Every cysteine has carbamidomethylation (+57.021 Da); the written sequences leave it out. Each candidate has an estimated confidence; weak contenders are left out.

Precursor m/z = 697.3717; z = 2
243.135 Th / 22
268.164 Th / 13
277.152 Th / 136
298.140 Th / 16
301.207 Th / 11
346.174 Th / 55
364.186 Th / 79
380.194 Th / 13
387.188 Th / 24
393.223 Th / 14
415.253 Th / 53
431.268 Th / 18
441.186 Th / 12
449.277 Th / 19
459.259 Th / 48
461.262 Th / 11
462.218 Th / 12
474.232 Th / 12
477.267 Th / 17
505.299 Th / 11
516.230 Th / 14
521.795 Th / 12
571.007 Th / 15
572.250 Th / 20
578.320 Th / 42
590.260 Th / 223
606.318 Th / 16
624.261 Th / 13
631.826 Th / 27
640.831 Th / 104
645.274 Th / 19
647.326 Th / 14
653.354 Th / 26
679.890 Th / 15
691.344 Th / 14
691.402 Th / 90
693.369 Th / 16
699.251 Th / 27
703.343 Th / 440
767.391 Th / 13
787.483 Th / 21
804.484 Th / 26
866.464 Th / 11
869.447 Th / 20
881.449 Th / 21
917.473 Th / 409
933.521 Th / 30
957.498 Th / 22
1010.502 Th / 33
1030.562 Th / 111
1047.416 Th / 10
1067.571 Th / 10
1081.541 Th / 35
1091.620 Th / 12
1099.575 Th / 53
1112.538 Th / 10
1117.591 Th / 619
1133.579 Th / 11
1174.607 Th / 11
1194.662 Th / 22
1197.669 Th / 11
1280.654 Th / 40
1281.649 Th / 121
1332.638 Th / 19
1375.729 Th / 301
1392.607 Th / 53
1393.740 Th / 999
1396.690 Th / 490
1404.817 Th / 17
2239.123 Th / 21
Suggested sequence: IYSLK(hib)IECGPK (90%)
Mods: hydroxyisobutyrylation on K5; Formula: C63H104N14O19S; Explained intensity: 69%; Bond coverage: 7 of 10; Precursor neutral mass: 1392.729 Da
Annotated peaks:
590.260 y5
703.343 y6
917.473 y7
1030.562 y8
1117.591 y9
1280.654 y10
640.831 y10^2
277.152 b2
364.186 b3
477.267 b4
691.402 b5
804.484 b6
933.521 b7
572.250 y5-H2O
1099.575 y9-H2O
631.826 y10-H2O^2
346.174 b3-H2O
459.259 b4-H2O
449.277 a4
1393.740 precursor
243.135 int. IE
415.253 int. SLK(hib)
578.320 int. YSLK(hib)

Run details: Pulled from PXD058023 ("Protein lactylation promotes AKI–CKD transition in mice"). Sample source (organism): Mus musculus. The sample: material: kidney. Digestion of the proteins employed trypsin. What were the spectra measured on? timsTOF Pro. Fragments with a clear isotope pattern were recalculated as singly charged ions.